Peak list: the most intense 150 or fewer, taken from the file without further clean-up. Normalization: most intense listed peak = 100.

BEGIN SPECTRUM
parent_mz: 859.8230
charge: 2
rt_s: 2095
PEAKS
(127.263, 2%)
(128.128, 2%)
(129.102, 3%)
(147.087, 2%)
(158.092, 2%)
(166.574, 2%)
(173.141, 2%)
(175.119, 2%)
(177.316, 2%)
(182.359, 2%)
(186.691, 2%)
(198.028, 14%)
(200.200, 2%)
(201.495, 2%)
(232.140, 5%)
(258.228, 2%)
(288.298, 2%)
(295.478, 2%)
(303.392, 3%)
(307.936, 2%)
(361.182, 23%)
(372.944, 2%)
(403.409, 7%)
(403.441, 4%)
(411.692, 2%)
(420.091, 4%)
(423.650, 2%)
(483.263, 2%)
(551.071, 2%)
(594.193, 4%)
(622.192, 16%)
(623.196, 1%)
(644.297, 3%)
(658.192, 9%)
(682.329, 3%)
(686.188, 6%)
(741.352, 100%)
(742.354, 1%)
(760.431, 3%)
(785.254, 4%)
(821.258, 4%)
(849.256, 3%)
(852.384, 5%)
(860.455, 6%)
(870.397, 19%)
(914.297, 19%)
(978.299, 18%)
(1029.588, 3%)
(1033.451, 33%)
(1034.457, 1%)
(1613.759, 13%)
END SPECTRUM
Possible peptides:
1) C[+39.9949]EM[+15.9949]EHYEPPADEGR (likely, 75%)
What each peak is: 741.352 -> y7+ | 1033.451 -> y9+ | 361.182 -> y3+ | 914.297 -> b7-CH4SO+ | 870.397 -> y8+ | 978.299 -> b7+ | 622.192 -> b5-CH4SO+ | 658.192 -> a5+ | 686.188 -> b5+ | 232.140 -> y2+ | 852.384 -> y8-H2O+ | 785.254 -> b6-CH4SO+ | 420.091 -> b3+ | 821.258 -> a6+ | 644.297 -> y6+ | 849.256 -> b6+ | 158.092 -> y1-NH3+ | 175.119 -> y1+ | 623.196 -> b5-CH4SO+ M+1 | 742.354 -> y7+ M+1 | 1034.457 -> y9+ M+1

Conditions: Sample source (organism): Schistosoma mansoni. The sample: material: esophageal fragment of adult worm; time: adult, 45 days after mouse infection. Proteolysis was carried out with trypsin. Analysis was carried out on Q Exactive HF.